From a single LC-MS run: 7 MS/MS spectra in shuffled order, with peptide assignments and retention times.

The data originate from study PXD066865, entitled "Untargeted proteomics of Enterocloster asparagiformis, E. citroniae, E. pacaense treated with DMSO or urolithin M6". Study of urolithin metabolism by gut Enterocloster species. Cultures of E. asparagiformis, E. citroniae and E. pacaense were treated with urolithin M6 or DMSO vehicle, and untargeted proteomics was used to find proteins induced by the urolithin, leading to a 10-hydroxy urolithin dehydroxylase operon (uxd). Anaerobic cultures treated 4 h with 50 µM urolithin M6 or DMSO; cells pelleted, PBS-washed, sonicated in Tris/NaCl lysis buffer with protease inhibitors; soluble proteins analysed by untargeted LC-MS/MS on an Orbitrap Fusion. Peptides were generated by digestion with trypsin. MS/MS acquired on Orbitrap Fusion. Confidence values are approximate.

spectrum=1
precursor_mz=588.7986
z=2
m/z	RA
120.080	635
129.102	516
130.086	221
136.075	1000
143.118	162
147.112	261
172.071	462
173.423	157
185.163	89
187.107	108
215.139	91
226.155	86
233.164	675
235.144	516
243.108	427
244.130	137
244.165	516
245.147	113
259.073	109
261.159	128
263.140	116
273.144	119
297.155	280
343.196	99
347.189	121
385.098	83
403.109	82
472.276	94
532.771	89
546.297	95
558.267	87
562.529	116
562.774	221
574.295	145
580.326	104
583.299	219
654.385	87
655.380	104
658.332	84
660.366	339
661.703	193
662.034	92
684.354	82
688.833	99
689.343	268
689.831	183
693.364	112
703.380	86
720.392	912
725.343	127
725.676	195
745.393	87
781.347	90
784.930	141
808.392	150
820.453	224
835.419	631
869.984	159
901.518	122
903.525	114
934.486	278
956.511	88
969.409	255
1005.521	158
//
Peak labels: y1 147.112, y6 720.392, y7 835.419, y8 934.486, y9 1005.521, b2 172.071, b3 243.108, y1-H2O 129.102, y1-NH3 130.086, imm. F 120.080
Proposed peptide: GNAVDPFDTLK (99%)
Retention time: 94.4 min

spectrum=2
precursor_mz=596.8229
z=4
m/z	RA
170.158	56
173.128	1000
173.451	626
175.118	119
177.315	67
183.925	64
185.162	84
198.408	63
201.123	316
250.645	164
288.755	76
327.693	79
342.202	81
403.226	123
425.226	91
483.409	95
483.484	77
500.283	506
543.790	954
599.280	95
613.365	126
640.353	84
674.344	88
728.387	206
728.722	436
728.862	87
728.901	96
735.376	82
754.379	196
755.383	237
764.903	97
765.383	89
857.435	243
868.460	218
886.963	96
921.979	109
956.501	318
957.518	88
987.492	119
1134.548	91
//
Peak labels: y1 175.118, y3 403.226, y4 500.283, y4^2 250.645, y5 613.365, y7 857.435, y8 956.501, y13^2 764.903, y15^2 921.979, y18^3 728.722, b2 201.123, b6 728.387, a2 173.128, int(IDI) 342.202
Proposed peptide: TVIDIWKDTDKIVEDLPVER (99%)
Retention time: 133.9 min

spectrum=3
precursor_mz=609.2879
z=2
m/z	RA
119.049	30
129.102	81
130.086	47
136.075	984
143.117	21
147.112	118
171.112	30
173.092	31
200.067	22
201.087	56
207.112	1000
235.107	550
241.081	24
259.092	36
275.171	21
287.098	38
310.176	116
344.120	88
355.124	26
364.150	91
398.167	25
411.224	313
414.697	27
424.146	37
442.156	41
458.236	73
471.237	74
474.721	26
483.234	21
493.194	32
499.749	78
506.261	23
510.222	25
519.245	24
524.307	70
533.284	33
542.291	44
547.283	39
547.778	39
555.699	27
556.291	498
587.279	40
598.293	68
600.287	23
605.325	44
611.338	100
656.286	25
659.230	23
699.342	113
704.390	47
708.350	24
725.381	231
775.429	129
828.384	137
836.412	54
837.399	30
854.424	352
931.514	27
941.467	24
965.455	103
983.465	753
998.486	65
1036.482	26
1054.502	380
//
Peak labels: y1 147.112, y2 310.176, y3 411.224, y4 524.307, y5 611.338, y6 725.381, y7 854.424, y8 983.465, y9 1054.502, b2 235.107, b3 364.150, b4 493.194, y1-H2O 129.102, y1-NH3 130.086, y6-NH3 708.350, y7-H2O 836.412, y7-NH3 837.399, y8-H2O 965.455, y8-H2O^2 483.234, y9-NH3^2 519.245, a2 207.112, prec-H2O^2 600.287, int(AE-CO) 173.092, int(AE) 201.087, int(EE-H2O) 241.081, int(EE) 259.092, imm. Y 136.075
Proposed peptide: YAEENSITYK (99%)
Retention time: 56.0 min

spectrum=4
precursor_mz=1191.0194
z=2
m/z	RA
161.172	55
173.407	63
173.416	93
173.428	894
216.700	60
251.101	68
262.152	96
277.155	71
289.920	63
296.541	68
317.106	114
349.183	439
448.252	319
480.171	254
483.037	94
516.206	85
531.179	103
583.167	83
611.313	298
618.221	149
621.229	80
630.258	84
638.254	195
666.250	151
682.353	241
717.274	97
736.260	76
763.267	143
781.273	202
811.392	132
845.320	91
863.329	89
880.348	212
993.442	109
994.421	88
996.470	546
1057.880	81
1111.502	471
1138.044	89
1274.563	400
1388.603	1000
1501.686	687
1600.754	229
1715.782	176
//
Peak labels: y2 262.152, y3 349.183, y4 448.252, y5 611.313, y6 682.353, y7 811.392, y9 996.470, y10 1111.502, y11 1274.563, y12 1388.603, y13 1501.686, y14 1600.754, y15 1715.782, b2 251.101, b4 480.171, b5 666.250, b6 781.273, b7 880.348, b6-H2O 763.267, a5 638.254, int(SND) 317.106, int(DWDV) 516.206, int(NDWD) 531.179
Proposed peptide: YSNDWDVINYDGQEAYVSSR (99%)
Retention time: 112.0 min

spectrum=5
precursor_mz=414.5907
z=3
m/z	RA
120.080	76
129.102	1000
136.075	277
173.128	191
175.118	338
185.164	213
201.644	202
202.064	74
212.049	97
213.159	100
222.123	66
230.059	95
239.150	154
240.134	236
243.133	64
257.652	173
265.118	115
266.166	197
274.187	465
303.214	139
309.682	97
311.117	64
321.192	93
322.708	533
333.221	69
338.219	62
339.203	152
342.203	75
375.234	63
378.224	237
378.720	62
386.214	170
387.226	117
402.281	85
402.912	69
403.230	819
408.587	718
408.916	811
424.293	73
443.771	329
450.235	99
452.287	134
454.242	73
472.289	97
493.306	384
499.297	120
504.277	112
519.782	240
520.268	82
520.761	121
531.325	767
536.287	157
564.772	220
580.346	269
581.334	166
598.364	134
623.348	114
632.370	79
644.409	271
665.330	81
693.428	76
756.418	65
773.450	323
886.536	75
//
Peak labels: y1 175.118, y2 274.187, y3 403.230, y4 531.325, y4^2 266.166, y5 644.409, y5^2 322.708, y6 773.450, y6^2 387.226, y7 886.536, y7^2 443.771, y8^2 493.306, y4-NH3^2 257.652, y6-NH3 756.418, y6-H2O^2 378.224, y6-NH3^2 378.720, b2-H2O 239.150, b2-NH3 240.134, b2-H2O^2 120.080, b3-H2O 338.219, b3-NH3 339.203, b4-NH3 452.287, b5-H2O 580.346, b5-NH3 581.334, b6-H2O 693.428, prec-H2O^3 408.587, prec-NH3^3 408.916, int(VI-CO) 185.164, int(VI) 213.159, int(IE) 243.133, int(VIE) 342.203
Proposed peptide: QKVIEIKEVR (99%)
Retention time: 46.0 min

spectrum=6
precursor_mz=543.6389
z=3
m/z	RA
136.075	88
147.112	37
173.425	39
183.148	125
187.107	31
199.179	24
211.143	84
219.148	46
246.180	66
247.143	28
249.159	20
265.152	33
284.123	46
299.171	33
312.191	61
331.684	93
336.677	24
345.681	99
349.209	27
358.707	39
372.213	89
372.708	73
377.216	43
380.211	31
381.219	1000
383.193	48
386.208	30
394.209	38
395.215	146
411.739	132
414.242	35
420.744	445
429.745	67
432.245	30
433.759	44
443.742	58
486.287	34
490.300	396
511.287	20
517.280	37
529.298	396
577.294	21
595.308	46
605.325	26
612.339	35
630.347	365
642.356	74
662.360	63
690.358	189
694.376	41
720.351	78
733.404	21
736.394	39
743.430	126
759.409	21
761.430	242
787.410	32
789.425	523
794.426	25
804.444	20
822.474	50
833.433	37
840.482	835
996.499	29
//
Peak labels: y1 147.112, y2 246.180, y4 432.245, y5 529.298, y5^2 265.152, y6 630.347, y7 743.430, y8 840.482, y8^2 420.744, b3 414.242, b5 690.358, b5^2 345.681, b6 789.425, b6^2 395.215, b7^2 443.742, y5-H2O 511.287, y6-H2O 612.339, y8-H2O 822.474, y8-H2O^2 411.739, b5-H2O^2 336.677, b6-H2O^2 386.208, a5 662.360, a6 761.430, int(PL-CO) 183.148, int(PL) 211.143, int(FV-CO) 219.148, int(FV) 247.143, int(PGE) 284.123, int(PLT) 312.191, int(PGEV) 383.193, int(PLTPGE) 595.308
Proposed peptide: RKEEFVPLTPGEVK (99%)
Retention time: 69.5 min

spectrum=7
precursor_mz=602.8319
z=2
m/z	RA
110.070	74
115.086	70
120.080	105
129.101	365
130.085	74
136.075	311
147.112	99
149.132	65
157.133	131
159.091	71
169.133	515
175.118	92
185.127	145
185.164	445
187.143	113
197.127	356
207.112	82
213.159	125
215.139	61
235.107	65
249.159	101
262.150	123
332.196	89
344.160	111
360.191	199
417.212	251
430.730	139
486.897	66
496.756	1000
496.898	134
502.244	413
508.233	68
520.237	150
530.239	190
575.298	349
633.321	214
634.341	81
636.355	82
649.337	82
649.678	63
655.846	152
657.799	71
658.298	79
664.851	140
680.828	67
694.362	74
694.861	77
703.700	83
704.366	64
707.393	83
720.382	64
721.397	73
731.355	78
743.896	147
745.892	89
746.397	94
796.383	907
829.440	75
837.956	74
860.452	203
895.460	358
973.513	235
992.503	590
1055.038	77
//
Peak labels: y1 175.118, y2 262.150, y4 520.237, y5 633.321, y6 796.383, y7 895.460, y8 992.503, y8^2 496.756, b2 213.159, a2 185.164, int(PVY) 360.191, int(PVYLEE) 731.355, imm. Y 136.075
Proposed peptide: LVPVYLEESR (99%)
Retention time: 87.9 min